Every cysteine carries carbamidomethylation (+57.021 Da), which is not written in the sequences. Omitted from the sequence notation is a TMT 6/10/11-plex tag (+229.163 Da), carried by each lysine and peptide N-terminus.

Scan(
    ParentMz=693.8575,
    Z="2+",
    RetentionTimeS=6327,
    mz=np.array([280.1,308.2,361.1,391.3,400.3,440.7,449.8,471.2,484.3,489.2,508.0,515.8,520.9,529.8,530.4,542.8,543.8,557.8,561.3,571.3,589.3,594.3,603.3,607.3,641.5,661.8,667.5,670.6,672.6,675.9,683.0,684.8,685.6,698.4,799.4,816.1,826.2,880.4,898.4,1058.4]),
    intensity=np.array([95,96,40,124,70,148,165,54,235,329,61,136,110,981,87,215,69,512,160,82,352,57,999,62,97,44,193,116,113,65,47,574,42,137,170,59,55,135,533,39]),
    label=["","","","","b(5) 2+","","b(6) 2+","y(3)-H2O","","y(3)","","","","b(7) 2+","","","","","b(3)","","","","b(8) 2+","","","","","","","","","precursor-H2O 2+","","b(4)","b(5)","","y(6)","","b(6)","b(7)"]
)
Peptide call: AFLHTVCFY
Assignment confidence: 0.99
Alternatives: none
Modifications: only the fixed ones; Molecular formula: C64[13C]4H96N13[15N]O15S; Error: -0.0 ppm; Species: Mus musculus; Observed mass: 1385.700 Da; Order not fixed by the main ion series: A1-L3

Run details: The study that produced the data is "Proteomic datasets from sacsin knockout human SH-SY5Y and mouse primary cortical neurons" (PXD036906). The material is from Mus musculus. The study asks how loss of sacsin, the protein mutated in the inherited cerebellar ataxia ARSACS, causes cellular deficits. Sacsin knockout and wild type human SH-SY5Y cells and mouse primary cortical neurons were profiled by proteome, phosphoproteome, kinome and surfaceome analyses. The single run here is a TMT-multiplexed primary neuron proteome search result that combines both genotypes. Digestion enzyme: trypsin. MS/MS fragmentation: CID. Fragment m/z values are accurate only to about 0.5.